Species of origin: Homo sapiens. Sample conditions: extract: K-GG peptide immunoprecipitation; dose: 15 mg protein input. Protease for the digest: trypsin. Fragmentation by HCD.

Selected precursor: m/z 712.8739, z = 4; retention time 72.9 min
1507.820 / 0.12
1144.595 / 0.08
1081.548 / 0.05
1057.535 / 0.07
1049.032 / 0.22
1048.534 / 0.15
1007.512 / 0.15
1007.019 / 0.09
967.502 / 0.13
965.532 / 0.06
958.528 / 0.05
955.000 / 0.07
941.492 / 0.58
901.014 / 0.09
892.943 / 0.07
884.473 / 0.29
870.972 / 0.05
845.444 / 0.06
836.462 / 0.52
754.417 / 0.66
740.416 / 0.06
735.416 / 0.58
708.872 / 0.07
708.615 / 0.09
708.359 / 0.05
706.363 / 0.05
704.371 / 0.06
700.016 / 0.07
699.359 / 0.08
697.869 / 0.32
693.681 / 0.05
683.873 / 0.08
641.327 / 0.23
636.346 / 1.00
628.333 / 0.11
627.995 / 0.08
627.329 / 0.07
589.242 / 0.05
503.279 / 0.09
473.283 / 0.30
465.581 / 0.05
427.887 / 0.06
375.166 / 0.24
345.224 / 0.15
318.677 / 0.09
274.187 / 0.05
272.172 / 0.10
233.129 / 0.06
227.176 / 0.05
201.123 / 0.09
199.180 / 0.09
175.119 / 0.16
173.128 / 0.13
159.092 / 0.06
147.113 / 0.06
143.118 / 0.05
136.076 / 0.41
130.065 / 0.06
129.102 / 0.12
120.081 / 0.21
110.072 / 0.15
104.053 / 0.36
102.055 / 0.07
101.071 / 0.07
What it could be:
1) HRLQFYIGEHLLPYNMTVYQAVR (high)
PTMs: none
Chemical formula: C132H198N36O33S
Precursor mass error: +0.8 ppm
Intensity explained: 85%
Backbone bonds with an ion: 15 of 22
From protein: E3 ubiquitin-protein ligase TRIP12 (TRIP12, Q14669)
Taxon: Homo sapiens
Neutral mass: 2847.466 Da
Residues whose order the peaks leave open: H1-Y6, G8-E9, P13-Y14
Peak labels:
1507.820 / 0.12 [b(12)]
1144.595 / 0.08 [b(9)]
1081.548 / 0.05 [y(9)]
1057.535 / 0.07 [b(17)^2]
1049.032 / 0.22 [b(17)-NH3^2]
1048.534 / 0.15 [b(17)-H2O^2]
1007.512 / 0.15 [b(16)^2 M+1]
1007.019 / 0.09 [b(16)^2]
967.502 / 0.13 [y(8)]
965.532 / 0.06 [?]
958.528 / 0.05 [b(7)]
955.000 / 0.07 [?]
941.492 / 0.58 [b(15)^2]
901.014 / 0.09 [?]
892.943 / 0.07 [?]
884.473 / 0.29 [b(14)^2]
870.972 / 0.05 [?]
845.444 / 0.06 [b(6)]
836.462 / 0.52 [y(7)]
754.417 / 0.66 [b(12)^2]
740.416 / 0.06 [?]
735.416 / 0.58 [y(6)]
708.872 / 0.07 [parent-NH3^4 M+1]
708.615 / 0.09 [parent-NH3^4]
708.359 / 0.05 [?]
706.363 / 0.05 [?]
704.371 / 0.06 [?]
700.016 / 0.07 [?]
699.359 / 0.08 [?]
697.869 / 0.32 [b(11)^2]
693.681 / 0.05 [?]
683.873 / 0.08 [?]
641.327 / 0.23 [b(10)^2]
636.346 / 1.00 [y(5)]
628.333 / 0.11 [b(15)^3 M+1]
627.995 / 0.08 [b(15)^3]
627.329 / 0.07 [?]
589.242 / 0.05 [?]
503.279 / 0.09 [b(12)^3]
473.283 / 0.30 [y(4)]
465.581 / 0.05 [b(11)^3]
427.887 / 0.06 [b(10)^3]
375.166 / 0.24 [int(PYN)]
345.224 / 0.15 [y(3)]
318.677 / 0.09 [y(5)^2]
274.187 / 0.05 [y(2)]
272.172 / 0.10 [?]
233.129 / 0.06 [?]
227.176 / 0.05 [int(LL)]
201.123 / 0.09 [int(TV)]
199.180 / 0.09 [int(LL-CO)]
175.119 / 0.16 [y(1)]
173.128 / 0.13 [int(TV-CO)]
159.092 / 0.06 [?]
147.113 / 0.06 [?]
143.118 / 0.05 [?]
136.076 / 0.41 [Y immonium]
130.065 / 0.06 [?]
129.102 / 0.12 [?]
120.081 / 0.21 [F immonium]
110.072 / 0.15 [H immonium]
104.053 / 0.36 [M immonium]
102.055 / 0.07 [E immonium]
101.071 / 0.07 [Q immonium]